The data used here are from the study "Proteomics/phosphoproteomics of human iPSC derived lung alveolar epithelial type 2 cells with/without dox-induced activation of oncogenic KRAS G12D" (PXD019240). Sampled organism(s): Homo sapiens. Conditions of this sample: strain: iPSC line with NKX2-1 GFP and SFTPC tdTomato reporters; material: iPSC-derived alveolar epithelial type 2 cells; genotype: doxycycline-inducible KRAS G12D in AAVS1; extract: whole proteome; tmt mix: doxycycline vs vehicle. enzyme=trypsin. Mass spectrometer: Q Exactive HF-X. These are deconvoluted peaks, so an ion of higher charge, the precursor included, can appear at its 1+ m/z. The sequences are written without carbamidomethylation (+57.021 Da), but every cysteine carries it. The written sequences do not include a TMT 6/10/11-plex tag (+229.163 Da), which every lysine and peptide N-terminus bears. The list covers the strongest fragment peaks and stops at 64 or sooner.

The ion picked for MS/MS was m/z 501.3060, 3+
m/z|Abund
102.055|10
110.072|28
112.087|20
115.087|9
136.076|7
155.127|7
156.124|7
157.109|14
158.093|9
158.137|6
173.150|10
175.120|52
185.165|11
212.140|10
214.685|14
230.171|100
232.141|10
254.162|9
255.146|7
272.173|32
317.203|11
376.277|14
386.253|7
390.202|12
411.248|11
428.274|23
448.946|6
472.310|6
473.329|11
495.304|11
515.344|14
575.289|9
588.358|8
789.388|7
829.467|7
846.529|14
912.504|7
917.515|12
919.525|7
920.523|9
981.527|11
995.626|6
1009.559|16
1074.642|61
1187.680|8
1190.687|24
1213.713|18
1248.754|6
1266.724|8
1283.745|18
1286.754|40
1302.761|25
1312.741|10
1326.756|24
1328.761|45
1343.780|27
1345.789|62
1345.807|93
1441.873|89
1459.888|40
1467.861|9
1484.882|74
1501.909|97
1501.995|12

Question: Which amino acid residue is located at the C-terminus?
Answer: It is arginine (R).

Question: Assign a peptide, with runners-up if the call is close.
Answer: CVKLDRPR, 99%

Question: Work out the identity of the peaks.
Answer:
112.087	imm. R-NH3
157.109	y1-H2O
158.093	y1-NH3
175.120	y1
230.171	intact tag
254.162	y2-H2O
255.146	y2-NH3
272.173	y2
390.202	b1
411.248	y3-NH3
428.274	y3
495.304	prec-H2O^3+
846.529	b3
995.626	y6-H2O
1074.642	b5
1213.713	b6-NH3
1501.909	prec

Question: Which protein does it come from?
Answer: cAMP-dependent protein kinase type I-beta regulatory subunit (PRKAR1B, P31321), residues 347 to 354 (shared; other genes: 1).

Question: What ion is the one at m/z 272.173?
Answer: The peak at m/z 272.173 is the ion y2, which here means the last 2 residues (PR), charge 1+.

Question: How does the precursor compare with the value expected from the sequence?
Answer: By calculation the m/z is 501.3061, which means an error of -0.2 ppm.